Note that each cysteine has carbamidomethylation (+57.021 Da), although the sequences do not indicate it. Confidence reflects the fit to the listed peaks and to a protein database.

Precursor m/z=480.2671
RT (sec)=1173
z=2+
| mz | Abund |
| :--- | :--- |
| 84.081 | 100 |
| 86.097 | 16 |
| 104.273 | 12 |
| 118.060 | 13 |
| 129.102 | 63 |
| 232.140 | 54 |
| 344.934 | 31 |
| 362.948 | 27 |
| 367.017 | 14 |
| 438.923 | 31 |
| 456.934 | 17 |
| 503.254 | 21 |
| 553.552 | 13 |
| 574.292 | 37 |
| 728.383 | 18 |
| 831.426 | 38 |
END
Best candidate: KGSLAGVDGR
Match probability: 90%
Runners-up: none in contention
PTMs: none
Error: +0.1 ppm
Measured neutral mass: 958.520 Da
Residues the ladder does not order: G2-L4, G6-D8, G9-R10
Assigned peaks: [(84.081, "Imm-K-NH3"), (86.097, "Imm-L/I"), (232.140, "y_2+"), (503.254, "y_5+"), (574.292, "y_6+"), (728.383, "b_8+"), (831.426, "y_9+")]

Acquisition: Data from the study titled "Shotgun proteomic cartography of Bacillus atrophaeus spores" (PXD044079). The sample under study is from Bacillus atrophaeus ATCC 9372. The sample: strain: ATCC 9372; material: spores; extract: SDS-PAGE single band, trypsin digest. Protein cleavage by trypsin. Acquisition was done on Q Exactive HF.